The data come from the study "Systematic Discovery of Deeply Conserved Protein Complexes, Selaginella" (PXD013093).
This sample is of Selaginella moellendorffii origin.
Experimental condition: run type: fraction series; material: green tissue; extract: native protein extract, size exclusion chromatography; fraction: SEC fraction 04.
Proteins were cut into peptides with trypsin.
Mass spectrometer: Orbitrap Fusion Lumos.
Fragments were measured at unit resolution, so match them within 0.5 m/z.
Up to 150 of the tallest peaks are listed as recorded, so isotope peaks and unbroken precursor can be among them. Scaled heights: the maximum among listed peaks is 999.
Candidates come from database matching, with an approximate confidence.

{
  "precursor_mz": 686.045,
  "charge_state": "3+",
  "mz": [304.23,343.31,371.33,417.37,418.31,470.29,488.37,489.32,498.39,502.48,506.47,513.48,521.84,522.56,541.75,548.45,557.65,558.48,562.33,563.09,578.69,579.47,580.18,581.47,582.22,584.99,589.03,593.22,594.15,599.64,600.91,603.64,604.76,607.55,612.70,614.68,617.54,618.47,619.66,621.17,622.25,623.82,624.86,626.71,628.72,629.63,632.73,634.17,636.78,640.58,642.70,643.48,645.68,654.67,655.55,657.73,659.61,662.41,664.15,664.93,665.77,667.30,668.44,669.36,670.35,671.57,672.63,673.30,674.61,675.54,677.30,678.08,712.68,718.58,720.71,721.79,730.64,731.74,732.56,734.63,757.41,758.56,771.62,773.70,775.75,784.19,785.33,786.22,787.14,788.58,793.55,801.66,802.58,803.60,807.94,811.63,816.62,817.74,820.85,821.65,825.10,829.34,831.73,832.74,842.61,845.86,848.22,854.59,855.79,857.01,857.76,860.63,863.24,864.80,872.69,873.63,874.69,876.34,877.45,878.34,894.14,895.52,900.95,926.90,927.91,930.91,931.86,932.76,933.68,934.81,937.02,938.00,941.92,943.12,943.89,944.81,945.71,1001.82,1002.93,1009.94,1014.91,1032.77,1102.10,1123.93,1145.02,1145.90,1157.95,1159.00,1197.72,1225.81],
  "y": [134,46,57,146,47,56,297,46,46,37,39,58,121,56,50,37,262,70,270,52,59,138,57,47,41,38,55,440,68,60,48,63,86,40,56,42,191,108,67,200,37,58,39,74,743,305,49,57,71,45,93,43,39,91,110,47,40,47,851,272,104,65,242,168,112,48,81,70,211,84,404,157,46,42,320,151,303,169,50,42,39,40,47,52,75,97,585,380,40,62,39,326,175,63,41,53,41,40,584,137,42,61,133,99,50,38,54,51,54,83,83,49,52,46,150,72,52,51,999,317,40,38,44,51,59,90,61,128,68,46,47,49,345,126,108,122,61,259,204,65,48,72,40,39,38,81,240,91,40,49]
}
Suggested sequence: RFPTLQAEVAAAAIEALER
How sure: very strong, 99%
PTMs: none | Formula: C91H150N26O28 | Theoretical neutral mass: 2055.1113 Da | Backbone bonds with an ion: 9 of 18
Marked peaks: 877.45 b17++ or y17++; 664.15 b13++; 628.72 b12++; 785.33 b15++; 820.85 b16++; 593.22 b11++; 941.92 b18++; 801.66 y7; 720.71 b14++; 730.64 y6; 488.37 y4; 557.65 y11++ or b10++; 617.54 y5; 802.58 y7 M+1; 731.74 y6 M+1; 872.69 y8; 417.37 y3; 304.23 y2 or b2; 932.76 b18-H2O++; 521.84 b9++; 873.63 y8 M+1; 418.31 y3 M+1; 489.32 y4 M+1; 502.48 b4